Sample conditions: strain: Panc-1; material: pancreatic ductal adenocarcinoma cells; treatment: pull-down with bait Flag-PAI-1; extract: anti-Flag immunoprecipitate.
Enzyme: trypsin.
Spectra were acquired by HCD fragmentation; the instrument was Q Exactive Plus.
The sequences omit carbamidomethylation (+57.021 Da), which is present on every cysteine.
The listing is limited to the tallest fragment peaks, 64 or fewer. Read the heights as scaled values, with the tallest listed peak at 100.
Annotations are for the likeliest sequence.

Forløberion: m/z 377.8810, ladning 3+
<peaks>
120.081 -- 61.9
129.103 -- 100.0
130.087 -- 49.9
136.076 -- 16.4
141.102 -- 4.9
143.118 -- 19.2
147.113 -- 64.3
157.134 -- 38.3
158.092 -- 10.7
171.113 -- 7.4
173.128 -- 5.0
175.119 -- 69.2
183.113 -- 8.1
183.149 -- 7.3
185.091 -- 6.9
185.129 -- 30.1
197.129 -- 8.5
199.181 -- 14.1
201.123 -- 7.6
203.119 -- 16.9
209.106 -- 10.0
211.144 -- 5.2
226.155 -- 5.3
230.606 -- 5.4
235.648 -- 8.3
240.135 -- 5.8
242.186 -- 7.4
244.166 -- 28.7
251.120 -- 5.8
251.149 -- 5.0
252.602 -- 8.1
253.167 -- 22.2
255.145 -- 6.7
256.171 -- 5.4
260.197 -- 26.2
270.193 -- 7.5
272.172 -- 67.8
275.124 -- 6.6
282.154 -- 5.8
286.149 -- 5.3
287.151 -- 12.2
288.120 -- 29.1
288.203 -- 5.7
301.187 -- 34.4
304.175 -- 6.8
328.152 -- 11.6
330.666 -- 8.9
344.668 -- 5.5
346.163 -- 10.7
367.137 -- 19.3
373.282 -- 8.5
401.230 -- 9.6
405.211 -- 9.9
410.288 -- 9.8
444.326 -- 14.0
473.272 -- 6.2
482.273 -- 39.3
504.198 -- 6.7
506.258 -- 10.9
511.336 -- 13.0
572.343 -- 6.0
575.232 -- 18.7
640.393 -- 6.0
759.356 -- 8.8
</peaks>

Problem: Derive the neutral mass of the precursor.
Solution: In daltons, 1130.621, from (m/z − 1.00728) × 3.

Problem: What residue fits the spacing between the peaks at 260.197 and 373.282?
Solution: Observed 113.085, residue mass 113.084, matched to leucine or isoleucine (L/I).

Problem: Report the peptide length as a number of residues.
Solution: Residue count: 10.

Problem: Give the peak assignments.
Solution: {"y1 +K": 147.11, "y2 +L": 260.20, "y3 +L": 373.28, "b2 +AH": 209.11, "b3 +H": 346.16, "b4++ +N": 230.61, "b5 +D": 575.23, "b5++": 288.12, "b7 +IA": 759.36, "y1-H2O": 129.10, "y1-NH3": 130.09, "y2-H2O": 242.19, "b3-H2O": 328.15, "internal HND": 367.14, "internal HHND": 504.20}

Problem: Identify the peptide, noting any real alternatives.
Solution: AHHNDIALLK [high]